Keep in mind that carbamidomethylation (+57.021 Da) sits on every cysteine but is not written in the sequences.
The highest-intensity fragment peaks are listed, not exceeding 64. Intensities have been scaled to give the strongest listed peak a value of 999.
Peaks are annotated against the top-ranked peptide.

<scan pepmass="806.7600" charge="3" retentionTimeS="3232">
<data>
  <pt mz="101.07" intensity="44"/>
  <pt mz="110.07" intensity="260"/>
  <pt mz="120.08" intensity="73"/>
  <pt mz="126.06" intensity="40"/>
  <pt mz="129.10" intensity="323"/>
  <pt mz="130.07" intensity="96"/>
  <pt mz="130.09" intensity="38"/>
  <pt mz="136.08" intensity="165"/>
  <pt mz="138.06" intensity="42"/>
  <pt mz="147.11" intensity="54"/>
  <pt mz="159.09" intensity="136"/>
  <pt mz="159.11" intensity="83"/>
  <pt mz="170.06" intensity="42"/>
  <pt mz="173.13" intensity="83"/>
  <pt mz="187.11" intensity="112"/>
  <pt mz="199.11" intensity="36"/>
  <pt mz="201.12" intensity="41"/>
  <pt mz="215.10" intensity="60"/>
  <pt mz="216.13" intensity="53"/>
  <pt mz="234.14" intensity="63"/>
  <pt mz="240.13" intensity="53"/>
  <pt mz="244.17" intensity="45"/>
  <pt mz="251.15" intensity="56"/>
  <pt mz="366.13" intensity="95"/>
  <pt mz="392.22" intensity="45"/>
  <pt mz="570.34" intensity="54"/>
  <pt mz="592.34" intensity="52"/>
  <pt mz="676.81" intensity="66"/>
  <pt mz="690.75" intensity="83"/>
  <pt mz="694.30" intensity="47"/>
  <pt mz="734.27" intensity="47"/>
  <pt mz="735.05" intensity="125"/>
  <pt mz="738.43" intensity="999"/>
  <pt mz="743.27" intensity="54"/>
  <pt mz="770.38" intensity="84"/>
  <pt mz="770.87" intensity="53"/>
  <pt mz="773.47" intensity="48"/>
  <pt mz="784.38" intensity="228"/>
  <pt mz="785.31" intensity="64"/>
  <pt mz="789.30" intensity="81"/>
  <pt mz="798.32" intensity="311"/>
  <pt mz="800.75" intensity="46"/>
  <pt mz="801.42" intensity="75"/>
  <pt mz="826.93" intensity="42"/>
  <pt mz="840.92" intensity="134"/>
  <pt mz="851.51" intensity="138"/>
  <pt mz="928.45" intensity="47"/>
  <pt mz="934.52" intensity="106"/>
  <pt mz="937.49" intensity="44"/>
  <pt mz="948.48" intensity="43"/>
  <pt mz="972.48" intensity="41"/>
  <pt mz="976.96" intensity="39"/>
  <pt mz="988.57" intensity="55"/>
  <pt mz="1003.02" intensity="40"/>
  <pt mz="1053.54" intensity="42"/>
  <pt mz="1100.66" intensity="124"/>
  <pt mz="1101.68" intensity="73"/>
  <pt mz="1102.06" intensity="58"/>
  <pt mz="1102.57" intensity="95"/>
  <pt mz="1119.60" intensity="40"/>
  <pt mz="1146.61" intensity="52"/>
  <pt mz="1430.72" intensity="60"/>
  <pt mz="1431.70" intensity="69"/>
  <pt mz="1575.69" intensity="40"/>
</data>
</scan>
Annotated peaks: 570.34 = y6, 738.43 = y8, 851.51 = y9, 988.57 = y10, 937.49 = y19++, 1003.02 = y20++, 1053.54 = y21++, 1102.06 = y22++, 735.05 = y22+++, 216.13 = b2, 972.48 = b9, 784.38 = b15++, 840.92 = b16++, 199.11 = b2-NH3, 800.75 = precursor-H2O+++, 240.13 = int(APA), 101.07 = immonium Q, 110.07 = immonium H
Candidate peptides:
* KSPTMEQAVQTASAHLPAPAAVGR, probability 0.90
PTMs: none
Elemental formula: C103H172N32O33S
Organism: Homo sapiens
Measured neutral mass: 2417.258 Da
Stretches of unproven order: K1-S2, E6-V9, Q10-A14, P17-A18, P19-R24

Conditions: Source organism: Homo sapiens. Recorded for this sample: tag: FLAG. Digestion: trypsin. Peptide fragmentation: HCD.